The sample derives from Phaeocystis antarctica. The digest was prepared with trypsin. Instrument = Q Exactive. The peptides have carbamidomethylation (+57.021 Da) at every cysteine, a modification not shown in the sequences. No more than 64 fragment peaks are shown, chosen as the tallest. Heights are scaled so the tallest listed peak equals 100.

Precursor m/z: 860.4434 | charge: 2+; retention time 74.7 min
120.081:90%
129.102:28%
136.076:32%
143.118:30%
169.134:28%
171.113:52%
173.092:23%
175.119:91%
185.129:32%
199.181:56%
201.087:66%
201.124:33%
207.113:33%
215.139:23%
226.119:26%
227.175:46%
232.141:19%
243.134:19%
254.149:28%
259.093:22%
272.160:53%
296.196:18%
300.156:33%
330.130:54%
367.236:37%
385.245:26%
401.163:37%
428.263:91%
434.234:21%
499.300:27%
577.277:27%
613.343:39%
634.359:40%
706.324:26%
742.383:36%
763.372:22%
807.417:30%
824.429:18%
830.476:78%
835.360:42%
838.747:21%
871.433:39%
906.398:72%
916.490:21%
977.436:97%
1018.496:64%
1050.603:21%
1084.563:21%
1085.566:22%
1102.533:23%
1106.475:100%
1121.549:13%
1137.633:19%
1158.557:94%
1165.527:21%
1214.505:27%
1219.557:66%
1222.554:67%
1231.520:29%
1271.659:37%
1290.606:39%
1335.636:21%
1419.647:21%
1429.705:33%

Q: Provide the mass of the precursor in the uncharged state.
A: It comes to 1718.872 Da, via (m/z − 1.00728) × 2.

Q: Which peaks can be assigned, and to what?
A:
ion	m/z
immonium F	120.081
y1	175.119
a2	199.181
b2	227.175
y2	232.141
internal PVG	254.149
internal LSA	272.160
b3-H2O	296.196
b4-H2O	367.236
b4	385.245
y4	428.263
y5	499.300
y6	613.343
y7	742.383
y8	871.433
y9	1018.496
y11-CH4SO	1158.557
y10	1165.527
y11	1222.554
y12	1335.636
y14-CH4SO	1429.705

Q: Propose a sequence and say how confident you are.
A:
* ILSALGM[Oxidation]FEENAPVGR (confidence 99%)
Apparently also in the isolation window: VAEEALEAAEECLER (2+), giving b2 171.113, b3 300.156, y4 577.277, y5 706.324, y6 835.360, y7 906.398, y8 977.436, y9 1106.475, y10 1219.557, y11 1290.606, y12 1419.647